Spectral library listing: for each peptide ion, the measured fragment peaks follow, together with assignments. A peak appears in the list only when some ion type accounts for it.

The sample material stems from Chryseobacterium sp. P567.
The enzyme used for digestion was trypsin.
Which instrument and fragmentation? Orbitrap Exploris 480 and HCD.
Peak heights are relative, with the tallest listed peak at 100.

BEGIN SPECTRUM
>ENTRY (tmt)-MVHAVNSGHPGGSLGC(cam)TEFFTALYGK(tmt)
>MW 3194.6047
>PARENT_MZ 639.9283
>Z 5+
idx	peak_mz	relative abundance	ion
1	110.0712	7	immonium H
2	120.0807	100	immonium F
3	133.0430	4	immonium C(cam)
4	136.0756	24	immonium Y
5	230.1702	6	cleaved tag
6	299.1719	8	b3(2+)
7	334.6913	8	b4(2+)
8	376.2758	10	y1
9	384.2255	5	b5(2+)
10	433.2972	58	y2
11	460.2792	4	b2
12	487.5807	5	b13(3+)
13	544.2823	11	b15(3+)
14	581.8032	9	b9(2+)
15	596.3605	54	y3
16	597.6257	5	b16(3+)
17	674.3224	6	b18(3+)
18	709.4443	16	y4
19	730.8672	4	b13(2+)
20	780.4810	7	y5
21	787.4085	6	b14(2+)
22	815.9189	14	b15(2+)
23	881.5314	5	y6
24	895.9336	9	b16(2+)
25	937.4526	9	b17-H2O(2+)
26	946.4578	5	b17(2+)
27	1010.9797	21	b18(2+)
28	1084.5140	5	b19(2+)
29	1162.5989	7	b9
END SPECTRUM
P(correct): 99%

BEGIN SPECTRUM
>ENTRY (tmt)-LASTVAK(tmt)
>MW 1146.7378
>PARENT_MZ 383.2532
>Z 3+
idx	peak_mz	relative abundance	ion
1	224.1602	2	y2(2+)
2	230.1701	14	cleaved tag
3	315.2591	4	a1
4	343.2544	17	b1
5	359.2493	1	y1-NH3
6	376.2758	44	y1
7	386.2960	3	a2
8	414.2915	21	b2
9	447.3128	100	y2
10	473.3285	4	a3
11	483.3128	20	b3-H2O
12	501.3233	27	b3
13	546.3812	9	y3
14	574.3762	14	precursor(2+)
15	584.3605	33	b4-H2O
16	602.3708	38	b4
17	673.4439	2	a5
18	683.4291	1	b5-H2O
19	701.4410	3	b5
END SPECTRUM
P(correct): 98%

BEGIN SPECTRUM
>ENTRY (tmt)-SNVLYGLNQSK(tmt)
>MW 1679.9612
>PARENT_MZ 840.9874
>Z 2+
idx	peak_mz	relative abundance	ion
1	230.1701	100	cleaved tag
2	289.2073	7	a1
3	317.2021	19	b1
4	376.2757	38	y1
5	431.2451	43	b2
6	463.3077	29	y2
7	502.3188	43	a3
8	530.3135	68	b3
9	591.3661	15	y3
10	615.4028	10	a4
11	643.3973	73	b4
12	705.4089	33	y4
13	778.4655	9	a5
14	806.4599	39	b5
15	818.4905	14	y5
16	831.9810	19	precursor-H2O(2+)
17	832.4749	47	precursor-NH3(2+)
18	863.4811	26	b6
19	875.5134	60	y6
20	948.5715	7	a7
21	976.5660	17	b7
22	1038.5767	60	y7
23	1090.6088	13	b8
24	1151.6621	41	y8
25	1218.6666	10	b9
26	1250.7291	10	y9
27	1364.7728	9	y10
END SPECTRUM
P(correct): 99%

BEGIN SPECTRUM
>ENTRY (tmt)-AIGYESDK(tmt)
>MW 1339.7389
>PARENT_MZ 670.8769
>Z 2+
idx	peak_mz	relative abundance	ion
1	136.0754	3	immonium Y
2	230.1698	100	cleaved tag
3	273.2121	25	a1
4	301.2069	69	b1
5	376.2754	80	y1
6	386.2962	15	a2
7	414.2911	38	b2
8	471.3126	19	b3
9	491.3021	8	y2
10	578.3342	28	y3
11	606.3807	11	a4
12	634.3752	14	b4
13	661.8710	12	precursor-H2O(2+)
14	707.3760	17	y4
15	735.4227	7	a5
16	763.4172	22	b5
17	850.4487	7	b6
18	870.4392	13	y5
19	927.4600	55	y6
20	965.4757	44	b7
21	1040.5441	37	y7
END SPECTRUM
P(correct): 99%

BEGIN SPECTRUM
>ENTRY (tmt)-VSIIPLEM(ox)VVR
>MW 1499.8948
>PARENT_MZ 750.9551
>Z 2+
idx	peak_mz	relative abundance	ion
1	175.1189	8	y1
2	230.1701	21	cleaved tag
3	301.2437	7	a1
4	329.2386	8	b1
5	416.2737	6	b2
6	456.2928	4	y4-CH4SO
7	501.3597	4	a3
8	529.3547	10	b3
9	642.4393	20	b4
10	718.9551	100	precursor-CH4SO(2+)
11	795.4710	11	y7-CH4SO
12	908.5543	5	y8-CH4SO
13	981.6169	4	b7
14	1021.6393	3	y9-CH4SO
15	1108.6720	13	y10-CH4SO
END SPECTRUM
P(correct): 99%

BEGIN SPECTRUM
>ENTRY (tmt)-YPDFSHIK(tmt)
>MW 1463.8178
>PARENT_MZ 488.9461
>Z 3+
idx	peak_mz	relative abundance	ion
1	110.0711	100	immonium H
2	120.0807	29	immonium F
3	136.0757	3	immonium Y
4	197.1031	3	internal-SH-CO
5	213.0869	3	internal-PD
6	223.1553	10	internal-HI-CO
7	225.0984	5	internal-SH
8	230.1702	25	cleaved tag
9	251.1501	3	internal-HI
10	313.7131	19	y3(2+)
11	357.2297	3	y4(2+)
12	365.2386	6	a1
13	372.1677	2	internal-FSH
14	376.2758	69	y1
15	393.2336	23	b1
16	430.7627	3	y5(2+)
17	479.7339	2	b6-H2O(2+)
18	536.8031	8	y7(2+)
19	605.3132	52	b3
20	626.4186	12	y3
21	713.4518	4	y4
22	724.3871	4	a4
23	752.3812	18	b4
24	811.4171	9	a5
25	821.4019	12	b5-H2O
26	839.4125	31	b5
27	976.4654	2	b6
END SPECTRUM
P(correct): 99%